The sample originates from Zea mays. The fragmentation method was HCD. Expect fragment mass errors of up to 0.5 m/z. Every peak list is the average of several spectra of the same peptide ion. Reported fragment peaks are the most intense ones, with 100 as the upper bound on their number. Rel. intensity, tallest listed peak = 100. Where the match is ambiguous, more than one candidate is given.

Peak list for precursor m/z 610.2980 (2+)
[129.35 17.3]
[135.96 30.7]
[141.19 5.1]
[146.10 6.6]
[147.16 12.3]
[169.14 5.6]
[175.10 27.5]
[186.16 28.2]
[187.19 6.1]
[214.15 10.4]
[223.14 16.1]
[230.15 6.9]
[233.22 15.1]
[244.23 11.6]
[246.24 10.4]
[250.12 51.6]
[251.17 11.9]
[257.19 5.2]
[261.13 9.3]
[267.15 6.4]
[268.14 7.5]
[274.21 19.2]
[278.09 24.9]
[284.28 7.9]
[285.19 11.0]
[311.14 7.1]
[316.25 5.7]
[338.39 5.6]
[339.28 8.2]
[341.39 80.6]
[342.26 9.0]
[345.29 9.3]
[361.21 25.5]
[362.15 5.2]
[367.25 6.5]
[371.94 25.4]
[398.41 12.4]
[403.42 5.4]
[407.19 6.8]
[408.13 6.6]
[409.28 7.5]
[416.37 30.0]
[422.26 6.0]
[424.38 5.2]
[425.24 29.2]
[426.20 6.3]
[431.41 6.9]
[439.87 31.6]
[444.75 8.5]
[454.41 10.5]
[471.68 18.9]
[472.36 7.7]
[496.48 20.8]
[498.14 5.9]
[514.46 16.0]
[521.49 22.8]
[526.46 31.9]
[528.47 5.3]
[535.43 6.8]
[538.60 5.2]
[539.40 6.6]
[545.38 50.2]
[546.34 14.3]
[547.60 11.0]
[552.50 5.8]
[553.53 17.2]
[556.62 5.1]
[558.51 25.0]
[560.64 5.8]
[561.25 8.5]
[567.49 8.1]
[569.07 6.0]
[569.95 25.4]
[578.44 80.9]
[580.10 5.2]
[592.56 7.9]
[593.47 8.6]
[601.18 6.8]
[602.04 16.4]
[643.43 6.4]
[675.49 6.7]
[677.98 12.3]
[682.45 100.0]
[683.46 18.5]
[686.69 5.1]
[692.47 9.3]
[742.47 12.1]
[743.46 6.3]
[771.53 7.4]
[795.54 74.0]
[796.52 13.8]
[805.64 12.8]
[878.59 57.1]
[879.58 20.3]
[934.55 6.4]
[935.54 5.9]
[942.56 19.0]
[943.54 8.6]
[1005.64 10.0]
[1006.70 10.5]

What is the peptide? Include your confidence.
  NYM[Oxidation]LHEAVAR	high

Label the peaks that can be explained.
175.10 (y1), 246.24 (y2), 345.29 (y3), 416.37 (y4), 545.38 (y5), 682.45 (y6), 795.54 (y7), 942.56 (y8), 553.53 (y9++), 278.09 (b2), 425.24 (b3), 675.49 (b5), 261.13 (b2-NH3), 407.19 (b3-H2O), 250.12 (a2), 398.41 (y7++ or y4-H2O), 135.96 (imm. Y), 426.20 (b3 isotope), 546.34 (y5 isotope), 683.46 (y6 isotope), 796.52 (y7 isotope), 943.54 (y8 isotope)